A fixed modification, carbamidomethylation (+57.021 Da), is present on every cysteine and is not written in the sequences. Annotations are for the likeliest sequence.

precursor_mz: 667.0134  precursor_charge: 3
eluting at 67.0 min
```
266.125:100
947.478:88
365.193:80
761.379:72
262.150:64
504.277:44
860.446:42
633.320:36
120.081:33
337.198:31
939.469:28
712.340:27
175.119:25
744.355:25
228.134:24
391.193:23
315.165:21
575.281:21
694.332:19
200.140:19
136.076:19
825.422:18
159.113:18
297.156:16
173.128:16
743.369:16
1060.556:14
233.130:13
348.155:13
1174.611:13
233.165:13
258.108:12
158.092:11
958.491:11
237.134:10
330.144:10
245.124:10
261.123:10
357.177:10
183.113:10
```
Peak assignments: y1 +R at 175.119, y2 +S at 262.150, y3 +E at 391.193, y4 +I at 504.277, y5 +E at 633.320, y6 +Q at 761.379, y7 +V at 860.446, y8 +S at 947.478, y9 +I at 1060.556, y10 +N at 1174.611, b3 +AGH at 266.125, b4 +V at 365.193, b7 +PYS at 712.340, b8 +I at 825.422, b9 +N at 939.469, y1-17 at 158.092, y2-17 at 245.124, y6-18 at 743.369, y6-17 at 744.355, b7-18 at 694.332, a4 at 337.198, internal IN-28 at 200.140, internal IN at 228.134, internal PY-28 at 233.130, internal HV at 237.134, internal QE at 258.108, internal PY at 261.123, internal SIN-18 at 297.156, internal SIN at 315.165, internal PYS-18 at 330.144, internal PYS at 348.155, internal VQE at 357.177, internal PYSIN at 575.281, immonium Y at 136.076
Leading candidate: AGHVPYSINISVQEIESR
Estimated probability: 99%
Mods: none | Theoretical neutral mass: 1998.0171 Da | Cleavages seen: 13 of 17 | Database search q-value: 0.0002 | Species: Treponema denticola | Measured neutral mass: 1998.018 Da | Order not shown by the fragments: A1-H3, P5-S7

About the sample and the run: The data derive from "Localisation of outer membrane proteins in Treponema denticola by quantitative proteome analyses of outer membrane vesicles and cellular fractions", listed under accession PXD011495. The specimen is from Treponema denticola ATCC 35405. The proteins had been digested by trypsin. MS used: Q Exactive.